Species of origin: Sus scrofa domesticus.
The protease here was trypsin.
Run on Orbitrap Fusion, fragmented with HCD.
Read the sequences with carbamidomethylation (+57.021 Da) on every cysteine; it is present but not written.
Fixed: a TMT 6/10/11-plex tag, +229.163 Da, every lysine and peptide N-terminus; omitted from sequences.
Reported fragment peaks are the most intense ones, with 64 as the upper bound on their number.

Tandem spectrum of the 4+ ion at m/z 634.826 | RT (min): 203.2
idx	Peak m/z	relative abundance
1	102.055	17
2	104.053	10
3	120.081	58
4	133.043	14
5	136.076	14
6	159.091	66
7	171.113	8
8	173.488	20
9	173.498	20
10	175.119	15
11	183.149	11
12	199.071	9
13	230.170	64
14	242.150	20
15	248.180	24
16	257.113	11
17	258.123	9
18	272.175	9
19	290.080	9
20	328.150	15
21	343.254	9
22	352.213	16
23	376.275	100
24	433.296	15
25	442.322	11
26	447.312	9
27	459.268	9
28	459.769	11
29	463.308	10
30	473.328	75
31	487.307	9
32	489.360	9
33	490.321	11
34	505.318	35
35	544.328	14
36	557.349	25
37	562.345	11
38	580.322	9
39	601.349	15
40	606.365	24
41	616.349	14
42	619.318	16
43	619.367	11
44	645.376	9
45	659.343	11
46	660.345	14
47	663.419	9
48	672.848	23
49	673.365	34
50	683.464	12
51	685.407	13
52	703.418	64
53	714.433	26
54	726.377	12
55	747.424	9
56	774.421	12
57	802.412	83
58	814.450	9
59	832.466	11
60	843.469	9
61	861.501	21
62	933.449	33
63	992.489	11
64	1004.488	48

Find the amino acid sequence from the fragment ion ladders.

The precursor sits at m/z 634.826 with charge 4+, so the neutral mass is 2535.275 Da.

From a start of water plus a proton (19.018), the y ions read from the C-terminal end:
y1 376.275: +357.257 = K(+229.16)
y2 505.318: +129.043 = E
y3 606.365: +101.047 = T
y4 703.418: +97.053 = P
y5 832.466: +129.048 = E
y6 992.489: +160.023 = C(+57.02)
Intact peptide (MH+) less the final y ion: 1543.79 = a gap, not read here

In the b series, reading runs from the N-terminus and begins at a proton (1.007):
b1 343.254: +342.247 = L/I with the terminal +229.16
b? 544.328: +201.074 = perhaps N + S (order unknown)
b? 673.365: +129.037 = E
b? 802.412: +129.047 = E
b? 933.449: +131.037 = M
b? 1004.488: +71.039 = A

From b 1004.488, y 992.489 and the neutral mass: 540.31 = a gap, not read here

So far the sequence reads L<gap 201.074>EEMA<gap 540.31>CEPTEK, with masses in place of the unread parts. Mass does not tell L from I, so L stands for either.

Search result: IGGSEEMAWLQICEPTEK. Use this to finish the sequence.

201.074 Da is GGS, whose residues add up to 201.075.
540.31 Da is WLQI, whose residues add up to 540.306.
Total: 2535.275 Da calculated, 2535.275 Da from the precursor.

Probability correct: 0.99
Fragment matches:
376.275  y_1
505.318  y_2
606.365  y_3
703.418  y_4
352.213  y_4 2+
832.466  y_5
992.489  y_6
343.254  b_1
544.328  b_4
673.365  b_5
802.412  b_6
933.449  b_7
1004.488  b_8
487.307  y_2-H2O
685.407  y_4-H2O
814.450  y_5-H2O
645.376  a_5
774.421  a_6
242.150  int LQ
258.123  int AW
290.080  int CE
328.150  int EPT
102.055  immonium E
104.053  immonium M
133.043  immonium C(cam)
159.091  immonium W
230.170  whole tag